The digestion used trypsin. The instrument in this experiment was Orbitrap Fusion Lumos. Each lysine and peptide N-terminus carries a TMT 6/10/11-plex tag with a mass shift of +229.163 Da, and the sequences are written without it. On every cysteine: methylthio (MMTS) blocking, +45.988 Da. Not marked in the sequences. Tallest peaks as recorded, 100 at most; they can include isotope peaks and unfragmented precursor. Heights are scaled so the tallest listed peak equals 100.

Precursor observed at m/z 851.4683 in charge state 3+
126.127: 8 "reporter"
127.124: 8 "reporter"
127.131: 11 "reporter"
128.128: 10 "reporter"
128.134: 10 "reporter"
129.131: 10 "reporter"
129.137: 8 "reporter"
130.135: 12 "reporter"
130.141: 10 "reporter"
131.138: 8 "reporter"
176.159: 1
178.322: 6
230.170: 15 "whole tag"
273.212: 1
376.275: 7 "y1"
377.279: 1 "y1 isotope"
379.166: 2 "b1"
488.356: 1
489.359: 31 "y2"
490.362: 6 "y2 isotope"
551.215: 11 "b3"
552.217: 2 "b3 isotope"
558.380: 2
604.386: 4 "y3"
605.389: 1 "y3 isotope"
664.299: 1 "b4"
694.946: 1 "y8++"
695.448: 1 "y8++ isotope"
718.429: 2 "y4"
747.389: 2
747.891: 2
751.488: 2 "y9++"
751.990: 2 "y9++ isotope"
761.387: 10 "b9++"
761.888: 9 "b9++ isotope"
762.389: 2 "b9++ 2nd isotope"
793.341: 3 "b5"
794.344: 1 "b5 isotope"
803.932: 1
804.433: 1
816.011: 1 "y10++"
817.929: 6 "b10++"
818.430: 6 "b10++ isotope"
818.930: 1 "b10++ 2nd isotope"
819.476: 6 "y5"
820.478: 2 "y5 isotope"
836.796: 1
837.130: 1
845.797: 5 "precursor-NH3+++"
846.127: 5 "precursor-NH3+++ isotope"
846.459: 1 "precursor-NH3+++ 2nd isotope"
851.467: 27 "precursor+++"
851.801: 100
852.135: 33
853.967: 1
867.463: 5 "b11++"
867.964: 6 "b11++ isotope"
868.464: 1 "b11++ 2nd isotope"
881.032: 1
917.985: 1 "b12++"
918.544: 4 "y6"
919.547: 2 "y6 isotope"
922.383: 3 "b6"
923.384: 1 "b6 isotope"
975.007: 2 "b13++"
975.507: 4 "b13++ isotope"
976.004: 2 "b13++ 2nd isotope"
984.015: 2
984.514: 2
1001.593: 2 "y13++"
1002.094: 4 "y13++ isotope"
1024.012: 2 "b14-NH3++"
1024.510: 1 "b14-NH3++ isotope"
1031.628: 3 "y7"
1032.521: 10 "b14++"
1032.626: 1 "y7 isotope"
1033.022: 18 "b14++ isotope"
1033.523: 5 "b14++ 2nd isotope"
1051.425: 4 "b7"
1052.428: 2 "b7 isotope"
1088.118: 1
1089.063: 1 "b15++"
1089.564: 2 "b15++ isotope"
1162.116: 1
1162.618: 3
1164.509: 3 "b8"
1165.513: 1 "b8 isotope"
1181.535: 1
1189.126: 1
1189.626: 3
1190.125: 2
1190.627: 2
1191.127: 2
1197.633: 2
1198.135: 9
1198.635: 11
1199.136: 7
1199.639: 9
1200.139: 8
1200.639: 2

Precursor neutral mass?
It is 2551.383 Da, since (m/z − 1.00728) × 3 gives that value.

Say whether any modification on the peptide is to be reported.
Yes, report deamidation on N14.

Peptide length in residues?
It contains 16 residues.

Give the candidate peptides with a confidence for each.
CGDLEEELKIVTNN(deam)LK
Match probability: 0.99

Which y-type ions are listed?
y1, y2, y3, y4, y5, y6, y7, y8, y9, y10 and y13.

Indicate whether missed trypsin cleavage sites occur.
1, namely after K9.